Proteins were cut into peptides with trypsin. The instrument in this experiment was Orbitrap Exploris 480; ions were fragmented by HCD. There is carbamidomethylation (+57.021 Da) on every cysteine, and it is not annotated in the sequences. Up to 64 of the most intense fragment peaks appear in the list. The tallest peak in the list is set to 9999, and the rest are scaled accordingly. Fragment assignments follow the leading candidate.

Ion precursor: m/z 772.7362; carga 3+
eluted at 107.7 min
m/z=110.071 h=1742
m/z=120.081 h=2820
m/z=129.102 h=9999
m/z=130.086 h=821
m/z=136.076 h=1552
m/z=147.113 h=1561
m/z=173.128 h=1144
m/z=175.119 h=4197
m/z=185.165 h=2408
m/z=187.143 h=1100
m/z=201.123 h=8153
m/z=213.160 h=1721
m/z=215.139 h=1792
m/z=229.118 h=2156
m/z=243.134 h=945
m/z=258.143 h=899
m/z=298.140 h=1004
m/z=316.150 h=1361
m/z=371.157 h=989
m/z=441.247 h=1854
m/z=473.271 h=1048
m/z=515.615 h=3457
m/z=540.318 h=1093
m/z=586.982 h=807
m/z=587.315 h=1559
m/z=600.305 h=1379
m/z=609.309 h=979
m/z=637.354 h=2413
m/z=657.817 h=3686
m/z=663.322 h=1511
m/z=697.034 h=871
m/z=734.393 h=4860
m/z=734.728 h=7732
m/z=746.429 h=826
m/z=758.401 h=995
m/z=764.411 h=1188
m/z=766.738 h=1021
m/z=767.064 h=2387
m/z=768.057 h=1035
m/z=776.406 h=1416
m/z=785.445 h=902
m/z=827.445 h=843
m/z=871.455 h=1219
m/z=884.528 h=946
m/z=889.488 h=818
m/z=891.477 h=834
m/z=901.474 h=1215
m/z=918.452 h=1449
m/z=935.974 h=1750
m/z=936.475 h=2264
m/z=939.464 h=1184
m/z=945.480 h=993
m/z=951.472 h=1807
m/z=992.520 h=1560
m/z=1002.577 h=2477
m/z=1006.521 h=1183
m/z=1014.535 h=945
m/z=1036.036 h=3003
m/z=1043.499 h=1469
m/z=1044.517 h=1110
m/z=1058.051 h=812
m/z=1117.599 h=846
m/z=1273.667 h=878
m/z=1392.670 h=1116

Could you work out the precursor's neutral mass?
Take the m/z, subtract 1.00728, multiply what remains by 3, and you get 2315.187 Da.

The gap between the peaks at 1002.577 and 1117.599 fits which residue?
Subtraction gives 115.022, which matches the residue mass of aspartate (D) (115.027).

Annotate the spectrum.
175.119 y1 +R, 663.322 y5, 776.406 y6 +I, 889.488 y7 +L, 1002.577 y8 +L, 1117.599 y9 +D, 637.354 y10^2 +R, 734.393 y18^3, 229.118 b2 +DL, 316.150 b3 +S, 1043.499 b9, 600.305 b10^2 +R, 657.817 b11^2 +D, 827.445 b14^2 +LLI, 891.477 b15^2 +Q, 758.401 y6-H2O, 764.411 y12-NH3^2, 871.455 y14-NH3^2, 935.974 y15-NH3^2, 992.520 y16-NH3^2, 1036.036 y17-NH3^2, 298.140 b3-H2O, 201.123 a2, 766.738 parent-H2O^3, 767.064 parent-NH3^3, 734.728 y18^3+i, 936.475 y15-NH3^2+i

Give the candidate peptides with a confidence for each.
DLSLEVDRDRDLLIQQTMR, 99%